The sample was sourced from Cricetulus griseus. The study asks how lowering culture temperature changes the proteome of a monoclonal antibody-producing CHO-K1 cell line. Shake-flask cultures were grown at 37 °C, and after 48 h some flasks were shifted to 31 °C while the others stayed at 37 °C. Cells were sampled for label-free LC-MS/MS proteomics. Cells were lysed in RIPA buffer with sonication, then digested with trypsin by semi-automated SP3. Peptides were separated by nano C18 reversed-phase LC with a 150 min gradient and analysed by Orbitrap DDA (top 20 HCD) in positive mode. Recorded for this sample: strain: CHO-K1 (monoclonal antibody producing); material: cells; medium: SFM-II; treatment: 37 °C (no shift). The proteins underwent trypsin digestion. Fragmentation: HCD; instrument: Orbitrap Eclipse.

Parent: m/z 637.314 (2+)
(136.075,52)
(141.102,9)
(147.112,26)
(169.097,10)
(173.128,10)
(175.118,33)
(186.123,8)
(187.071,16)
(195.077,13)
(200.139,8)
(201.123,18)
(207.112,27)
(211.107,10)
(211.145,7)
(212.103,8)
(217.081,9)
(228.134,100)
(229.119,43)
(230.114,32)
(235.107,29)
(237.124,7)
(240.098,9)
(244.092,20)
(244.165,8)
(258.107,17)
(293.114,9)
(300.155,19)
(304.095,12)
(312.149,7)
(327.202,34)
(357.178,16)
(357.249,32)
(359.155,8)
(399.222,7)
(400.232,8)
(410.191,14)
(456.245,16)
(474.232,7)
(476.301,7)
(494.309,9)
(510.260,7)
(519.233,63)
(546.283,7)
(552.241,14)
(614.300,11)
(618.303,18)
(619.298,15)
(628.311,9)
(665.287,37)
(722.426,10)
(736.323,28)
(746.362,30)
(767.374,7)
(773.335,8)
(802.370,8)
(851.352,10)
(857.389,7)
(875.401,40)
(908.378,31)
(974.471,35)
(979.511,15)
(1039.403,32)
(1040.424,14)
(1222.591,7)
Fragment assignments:
- y1, 175.118
- y4, 519.233
- y5, 618.303
- y6, 746.362
- y7, 875.401
- y8, 974.471
- b2, 187.071
- b3, 300.155
- b4, 399.222
- y7-H2O, 857.389
- b5-H2O, 510.260
- prec-H2O++, 628.311
- VEQ internal, 357.178
- VEQV internal, 456.245
Candidates:
  EGIVEQVPC[+57.0215]SR (high)
PTMs: carbamidomethylation on C9; Share of listed intensity explained: 26%; Cleavages seen: 7 of 10; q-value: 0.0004; Observed mass: 1272.613 Da; Order not fixed by the main ion series: E1-G2, P8-S10
Likely also present: YAMGDAPDYDR (2+), giving b2 235.107, y5 665.287, y6 736.323, y7 851.352, y8 908.378